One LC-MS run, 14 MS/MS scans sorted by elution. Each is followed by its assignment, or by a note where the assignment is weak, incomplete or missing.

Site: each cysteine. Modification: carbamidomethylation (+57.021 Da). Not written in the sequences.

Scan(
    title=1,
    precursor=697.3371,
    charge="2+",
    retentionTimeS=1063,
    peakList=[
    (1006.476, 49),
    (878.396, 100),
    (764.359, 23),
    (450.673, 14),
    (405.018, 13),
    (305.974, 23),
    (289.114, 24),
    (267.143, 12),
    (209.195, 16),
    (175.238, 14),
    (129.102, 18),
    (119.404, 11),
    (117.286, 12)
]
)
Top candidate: SSNVKNENTSGTR
Assignment confidence: fairly confident, 90%
Intensity explained: 59%
Cleavages seen: 4 of 12
Fragment matches:
  289.114 b3
  764.359 y7
  878.396 y8
  1006.476 y9

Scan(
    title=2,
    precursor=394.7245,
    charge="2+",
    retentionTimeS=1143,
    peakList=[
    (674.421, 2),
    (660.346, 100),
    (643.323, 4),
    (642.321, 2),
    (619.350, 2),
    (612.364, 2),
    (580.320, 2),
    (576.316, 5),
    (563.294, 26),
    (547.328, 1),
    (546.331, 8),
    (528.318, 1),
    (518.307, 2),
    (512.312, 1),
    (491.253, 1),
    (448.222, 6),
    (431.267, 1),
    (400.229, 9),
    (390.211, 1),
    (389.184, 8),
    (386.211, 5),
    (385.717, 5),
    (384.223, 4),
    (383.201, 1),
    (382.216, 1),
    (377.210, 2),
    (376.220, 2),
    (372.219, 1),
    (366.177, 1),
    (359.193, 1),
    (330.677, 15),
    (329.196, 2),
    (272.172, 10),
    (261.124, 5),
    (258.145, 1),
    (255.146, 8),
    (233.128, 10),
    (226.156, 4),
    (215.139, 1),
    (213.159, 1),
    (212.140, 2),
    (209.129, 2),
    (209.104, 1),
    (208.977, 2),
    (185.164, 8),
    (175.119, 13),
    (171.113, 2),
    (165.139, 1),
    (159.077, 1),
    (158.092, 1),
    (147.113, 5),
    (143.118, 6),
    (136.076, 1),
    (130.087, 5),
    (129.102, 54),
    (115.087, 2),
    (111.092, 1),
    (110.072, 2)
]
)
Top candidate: KPGFSPR
Assignment confidence: fairly confident, 90%
Intensity explained: 54%
Cleavages seen: 4 of 6
Fragment matches:
  158.092 y1-NH3
  175.119 y1
  209.129 b2-NH3
  226.156 b2
  255.146 y2-NH3
  272.172 y2
  330.677 y6++
  385.717 parent-H2O++
  386.211 parent-NH3++
  389.184 int PGFS
  563.294 y5
  643.323 y6-NH3
  660.346 y6

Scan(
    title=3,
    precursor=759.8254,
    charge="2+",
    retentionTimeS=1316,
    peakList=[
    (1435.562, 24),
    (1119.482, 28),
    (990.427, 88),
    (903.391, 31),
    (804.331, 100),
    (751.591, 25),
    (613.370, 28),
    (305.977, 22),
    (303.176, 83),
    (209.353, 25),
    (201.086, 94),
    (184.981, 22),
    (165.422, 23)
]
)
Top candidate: AEAEQSVTCAHCR
Assignment confidence: fairly confident, 90%
Intensity explained: 53%
Cleavages seen: 4 of 12
Fragment matches:
  201.086 b2
  804.331 y6
  903.391 y7
  990.427 y8

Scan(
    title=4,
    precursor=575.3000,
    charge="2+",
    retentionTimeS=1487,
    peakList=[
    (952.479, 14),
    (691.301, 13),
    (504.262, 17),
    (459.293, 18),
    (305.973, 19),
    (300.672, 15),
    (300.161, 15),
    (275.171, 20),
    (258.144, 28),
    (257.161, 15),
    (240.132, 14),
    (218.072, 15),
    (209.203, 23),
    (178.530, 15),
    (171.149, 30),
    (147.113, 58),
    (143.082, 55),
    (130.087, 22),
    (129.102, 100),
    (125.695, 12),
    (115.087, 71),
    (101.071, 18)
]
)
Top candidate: AASSMKDLAQK
Assignment confidence: fairly confident, 90%
Intensity explained: 72%
Cleavages seen: 4 of 10
Fragment matches:
  101.071 Q immonium
  115.087 a2
  129.102 y1-H2O
  130.087 y1-NH3
  143.082 b2
  147.113 y1
  257.161 y2-H2O
  258.144 y2-NH3
  275.171 y2
  459.293 y4
  504.262 y9++
  691.301 b7

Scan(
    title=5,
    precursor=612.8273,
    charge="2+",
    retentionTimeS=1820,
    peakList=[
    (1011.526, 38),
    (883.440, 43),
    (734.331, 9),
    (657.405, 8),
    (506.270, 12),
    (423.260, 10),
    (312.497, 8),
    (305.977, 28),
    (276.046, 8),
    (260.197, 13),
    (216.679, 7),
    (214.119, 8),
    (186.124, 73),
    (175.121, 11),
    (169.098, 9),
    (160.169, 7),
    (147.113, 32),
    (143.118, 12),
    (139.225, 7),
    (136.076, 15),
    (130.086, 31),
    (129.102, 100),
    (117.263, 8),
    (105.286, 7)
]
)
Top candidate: NVKETTEYLK
Assignment confidence: confident, 99%
Intensity explained: 75%
Cleavages seen: 5 of 9
Fragment matches:
  129.102 y1-H2O
  130.086 y1-NH3
  136.076 Y immonium
  147.113 y1
  186.124 a2
  214.119 b2
  260.197 y2
  423.260 y3
  506.270 y8++
  883.440 y7
  1011.526 y8

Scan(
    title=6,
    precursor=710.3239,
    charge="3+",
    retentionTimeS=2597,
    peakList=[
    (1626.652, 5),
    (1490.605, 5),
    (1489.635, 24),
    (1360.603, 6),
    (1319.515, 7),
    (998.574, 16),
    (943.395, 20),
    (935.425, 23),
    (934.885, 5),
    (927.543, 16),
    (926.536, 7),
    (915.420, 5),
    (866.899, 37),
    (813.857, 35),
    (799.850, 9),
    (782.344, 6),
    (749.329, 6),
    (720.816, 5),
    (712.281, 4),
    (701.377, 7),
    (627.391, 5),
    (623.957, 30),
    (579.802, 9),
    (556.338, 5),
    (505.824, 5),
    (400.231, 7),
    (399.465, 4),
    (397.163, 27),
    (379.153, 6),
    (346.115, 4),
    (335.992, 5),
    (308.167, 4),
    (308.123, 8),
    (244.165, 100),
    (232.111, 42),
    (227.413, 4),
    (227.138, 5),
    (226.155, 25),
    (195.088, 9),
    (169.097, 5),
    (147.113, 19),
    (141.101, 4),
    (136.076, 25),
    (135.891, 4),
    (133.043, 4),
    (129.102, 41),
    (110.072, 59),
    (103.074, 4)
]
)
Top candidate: CVHGICEDLMREQAGEPK
Assignment confidence: fairly confident, 90%
Intensity explained: 64%
Cleavages seen: 5 of 17
Fragment matches:
  110.072 H immonium
  129.102 y1-H2O
  133.043 a1
  147.113 y1
  195.088 int HG
  226.155 y2-H2O
  227.138 y2-NH3
  232.111 a2
  244.165 y2
  379.153 b3-H2O
  397.163 b3
  579.802 y10++
  623.957 y16+++
  866.899 y15++
  934.885 b16-NH3++
  935.425 y16++
  943.395 b16++

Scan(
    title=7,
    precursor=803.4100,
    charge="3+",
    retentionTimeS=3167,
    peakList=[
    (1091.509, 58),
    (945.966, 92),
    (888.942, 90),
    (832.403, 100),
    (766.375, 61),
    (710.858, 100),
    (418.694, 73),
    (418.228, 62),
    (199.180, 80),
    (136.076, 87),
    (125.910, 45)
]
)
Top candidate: ILYQNLNEPTTWSLTSDRTR
Assignment confidence: fairly confident, 90%
Intensity explained: 79%
Cleavages seen: 5 of 19
Fragment matches:
  136.076 Y immonium
  199.180 a2
  710.858 y12++
  766.375 y13-H2O++
  832.403 y14++
  888.942 y15++
  945.966 y16++
  1091.509 y18++

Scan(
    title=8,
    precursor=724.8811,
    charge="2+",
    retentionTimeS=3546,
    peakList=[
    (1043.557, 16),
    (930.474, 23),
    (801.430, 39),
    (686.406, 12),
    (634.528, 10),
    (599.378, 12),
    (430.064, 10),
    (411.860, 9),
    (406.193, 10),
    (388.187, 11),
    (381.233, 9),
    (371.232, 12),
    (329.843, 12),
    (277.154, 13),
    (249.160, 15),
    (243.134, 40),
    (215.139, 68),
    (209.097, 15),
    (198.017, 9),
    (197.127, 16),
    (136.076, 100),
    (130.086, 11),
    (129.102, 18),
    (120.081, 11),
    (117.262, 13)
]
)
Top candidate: ELYLEDSPLELK
Assignment confidence: confident, 99%
Intensity explained: 78%
Cleavages seen: 6 of 11
Fragment matches:
  129.102 y1-H2O
  130.086 y1-NH3
  136.076 Y immonium
  215.139 a2
  243.134 b2
  249.160 int LY-CO
  277.154 int LY
  371.232 y3-H2O
  388.187 b3-H2O
  406.193 b3
  599.378 y5
  686.406 y6
  801.430 y7
  930.474 y8
  1043.557 y9

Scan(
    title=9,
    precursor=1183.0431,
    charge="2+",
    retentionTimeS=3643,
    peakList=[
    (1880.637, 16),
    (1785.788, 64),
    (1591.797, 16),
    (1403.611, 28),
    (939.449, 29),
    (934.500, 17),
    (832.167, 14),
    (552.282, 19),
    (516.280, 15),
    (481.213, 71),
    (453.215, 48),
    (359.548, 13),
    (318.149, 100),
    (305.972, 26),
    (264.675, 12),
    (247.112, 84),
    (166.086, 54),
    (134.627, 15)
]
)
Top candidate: VM[Oxidation]AYVPDAVWYDYETGSQVR
Assignment confidence: fairly confident, 90%
Intensity explained: 68%
Cleavages seen: 6 of 19
Fragment matches:
  247.112 b2
  318.149 b3
  453.215 a4
  481.213 b4
  516.280 b5-CH4SO
  939.449 y8
  1403.611 y11
  1785.788 y15

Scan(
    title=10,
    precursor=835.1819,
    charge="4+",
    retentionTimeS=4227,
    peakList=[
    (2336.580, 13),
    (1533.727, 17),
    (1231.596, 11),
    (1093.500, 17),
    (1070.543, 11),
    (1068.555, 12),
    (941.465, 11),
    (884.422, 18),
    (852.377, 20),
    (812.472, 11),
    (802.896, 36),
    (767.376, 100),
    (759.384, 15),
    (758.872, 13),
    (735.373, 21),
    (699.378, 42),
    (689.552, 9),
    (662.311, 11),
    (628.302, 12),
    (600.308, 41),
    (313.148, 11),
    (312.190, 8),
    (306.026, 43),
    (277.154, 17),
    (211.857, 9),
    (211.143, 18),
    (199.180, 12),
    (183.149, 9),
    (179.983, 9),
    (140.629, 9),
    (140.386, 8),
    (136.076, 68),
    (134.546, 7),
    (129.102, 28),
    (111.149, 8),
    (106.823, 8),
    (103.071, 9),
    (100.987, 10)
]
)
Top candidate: VKWDAVPGASGYLILYAPLTEGLAGDEKEM[Oxidation]K
Assignment confidence: fairly confident, 90%
Intensity explained: 70%
Cleavages seen: 10 of 30
Fragment matches:
  129.102 y1-H2O
  136.076 Y immonium
  211.143 b2-NH3
  277.154 int YL
  312.190 int PLT
  313.148 int PGAS
  600.308 b5
  662.311 y12++
  699.378 b6
  735.373 y14-CH4SO++
  758.872 y14-NH3++
  767.376 y14++
  802.896 y15++
  852.377 y7
  884.422 y16++
  1068.555 b11
  1093.500 y10
  1231.596 b12
  1533.727 y14

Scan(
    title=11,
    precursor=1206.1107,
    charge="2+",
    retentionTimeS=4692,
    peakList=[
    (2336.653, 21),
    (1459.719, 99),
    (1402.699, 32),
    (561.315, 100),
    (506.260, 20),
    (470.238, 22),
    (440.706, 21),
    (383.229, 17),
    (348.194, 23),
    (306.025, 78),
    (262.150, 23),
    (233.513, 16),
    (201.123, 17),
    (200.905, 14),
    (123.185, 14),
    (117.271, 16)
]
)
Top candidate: TVFASISM[Oxidation]VGPSMNLALDWISR
Assignment confidence: fairly confident, 90%
Intensity explained: 59%
Cleavages seen: 7 of 21
Fragment matches:
  201.123 b2
  262.150 y2
  348.194 b3
  506.260 b5
  561.315 y4
  1402.699 y12
  1459.719 y13

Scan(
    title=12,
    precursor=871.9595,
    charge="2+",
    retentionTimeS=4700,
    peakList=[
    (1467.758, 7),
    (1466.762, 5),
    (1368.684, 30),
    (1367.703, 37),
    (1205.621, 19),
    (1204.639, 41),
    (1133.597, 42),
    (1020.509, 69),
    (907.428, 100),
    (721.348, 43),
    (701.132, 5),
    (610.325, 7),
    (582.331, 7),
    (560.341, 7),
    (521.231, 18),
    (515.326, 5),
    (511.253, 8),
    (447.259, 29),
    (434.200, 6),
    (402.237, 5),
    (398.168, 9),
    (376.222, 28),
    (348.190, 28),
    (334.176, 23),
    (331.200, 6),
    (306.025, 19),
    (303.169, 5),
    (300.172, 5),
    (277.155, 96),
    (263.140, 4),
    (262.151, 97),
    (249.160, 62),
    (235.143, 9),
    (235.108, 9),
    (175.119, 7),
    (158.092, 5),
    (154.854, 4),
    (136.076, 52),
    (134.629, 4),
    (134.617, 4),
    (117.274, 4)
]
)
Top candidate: YLVYAILWSLSGDSR
Assignment confidence: confident, 99%
Intensity explained: 86%
Cleavages seen: 11 of 14
Fragment matches:
  136.076 Y immonium
  158.092 y1-NH3
  175.119 y1
  235.108 int YA
  235.143 int VY-CO
  249.160 a2
  262.151 y2
  263.140 int VY
  277.155 b2
  300.172 int LW
  334.176 int VYA
  348.190 int YAI
  376.222 b3
  434.200 y4
  447.259 int LVYA
  521.231 y5
  582.331 a5
  610.325 b5
  721.348 y7
  907.428 y8
  1020.509 y9
  1133.597 y10
  1204.639 y11
  1367.703 y12
  1466.762 y13
  1467.758 y13 isotope

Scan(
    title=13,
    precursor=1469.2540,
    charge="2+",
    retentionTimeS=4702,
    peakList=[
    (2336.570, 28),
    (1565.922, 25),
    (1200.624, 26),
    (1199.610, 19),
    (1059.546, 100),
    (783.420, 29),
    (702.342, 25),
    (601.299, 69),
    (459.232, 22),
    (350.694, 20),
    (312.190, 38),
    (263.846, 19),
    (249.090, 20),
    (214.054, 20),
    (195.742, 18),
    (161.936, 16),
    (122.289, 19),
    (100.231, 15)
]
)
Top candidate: TM[Oxidation]PLTSTSLTIGSLALAGM[Oxidation]PFLTGFYSK
Assignment confidence: tentative, 60%
Other contenders: none of these (tentative, 40%)
Fragment matches:
  249.090 b2
  312.190 int PLT
  459.232 b4
  601.299 y5
  702.342 y6
  1059.546 y9
  1199.610 y11-CH4SO

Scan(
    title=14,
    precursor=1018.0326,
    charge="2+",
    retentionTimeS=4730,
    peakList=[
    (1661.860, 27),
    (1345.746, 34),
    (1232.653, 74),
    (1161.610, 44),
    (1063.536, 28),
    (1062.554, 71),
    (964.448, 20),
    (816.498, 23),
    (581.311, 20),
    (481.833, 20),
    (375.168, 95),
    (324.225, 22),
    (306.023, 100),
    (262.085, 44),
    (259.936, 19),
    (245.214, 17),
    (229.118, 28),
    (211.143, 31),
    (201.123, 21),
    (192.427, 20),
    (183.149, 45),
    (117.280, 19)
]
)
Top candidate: M[Oxidation]NISEVLAVMDTLVSVAAR
Assignment confidence: fairly confident, 90%
Intensity explained: 55%
Cleavages seen: 7 of 18
Fragment matches:
  201.123 int IS
  229.118 int EV
  262.085 b2
  375.168 b3
  581.311 y11++
  816.498 y8
  1062.554 y10
  1161.610 y11
  1232.653 y12
  1345.746 y13

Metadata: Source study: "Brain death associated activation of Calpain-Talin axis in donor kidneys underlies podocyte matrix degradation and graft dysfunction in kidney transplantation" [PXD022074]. The specimen is from Homo sapiens. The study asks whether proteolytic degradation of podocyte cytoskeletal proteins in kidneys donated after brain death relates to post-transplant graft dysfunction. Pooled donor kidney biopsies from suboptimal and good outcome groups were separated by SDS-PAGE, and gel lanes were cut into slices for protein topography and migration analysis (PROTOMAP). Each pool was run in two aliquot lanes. The peptides come from proteins digested with trypsin. Note that the instrument was Q Exactive HF.